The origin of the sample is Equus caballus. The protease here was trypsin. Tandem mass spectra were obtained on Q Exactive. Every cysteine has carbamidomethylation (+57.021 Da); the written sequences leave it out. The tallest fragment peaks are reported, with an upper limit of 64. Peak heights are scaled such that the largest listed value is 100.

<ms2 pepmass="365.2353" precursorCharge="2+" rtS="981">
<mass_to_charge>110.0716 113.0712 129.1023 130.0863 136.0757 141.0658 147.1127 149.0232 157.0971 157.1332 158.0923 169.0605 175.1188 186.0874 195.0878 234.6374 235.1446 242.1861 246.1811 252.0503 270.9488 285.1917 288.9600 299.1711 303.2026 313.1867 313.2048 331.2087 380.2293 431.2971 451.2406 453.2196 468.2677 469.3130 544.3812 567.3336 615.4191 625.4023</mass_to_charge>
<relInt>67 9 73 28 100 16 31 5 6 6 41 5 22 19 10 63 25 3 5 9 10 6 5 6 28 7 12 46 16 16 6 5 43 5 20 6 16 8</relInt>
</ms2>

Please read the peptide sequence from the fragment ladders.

Taking the precursor at m/z 365.2353 with its charge of 2+, we get a neutral mass of 728.456 Da.

The y series goes from the C-terminus, and its starting value is water plus a proton (19.018):
y1 147.1127: +128.0949 = K
y2 246.1811: +99.0684 = V
y3 303.2026: +57.0215 = G
y4 431.2971: +128.0945 = K
y5 544.3812: +113.0841 = L/I
y6 615.4191: +71.0379 = A
MH+ minus the last y ion: 114.04 = N

b series, N-terminal residue first, counted from a proton (1.007):
b2 186.0874: +185.0801 = a gap that fits A + N, or G + Q (order open)
b3 299.1711: +113.0837 = L/I

The peptide matched here is NALKGVK; its mass is calculated as 728.454 Da. The masses do not tell L from I, so that choice is not read from the ladders.

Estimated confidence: 99%
Interpreted peaks: {"129.1023": "y1-H2O", "158.0923": "a2", "147.1127": "y1", "130.0863": "y1-NH3", "303.2026": "y3", "544.3812": "y5", "186.0874": "b2", "615.4191": "y6", "431.2971": "y4", "299.1711": "b3", "285.1917": "y3-H2O", "246.1811": "y2", "169.0605": "b2-NH3"}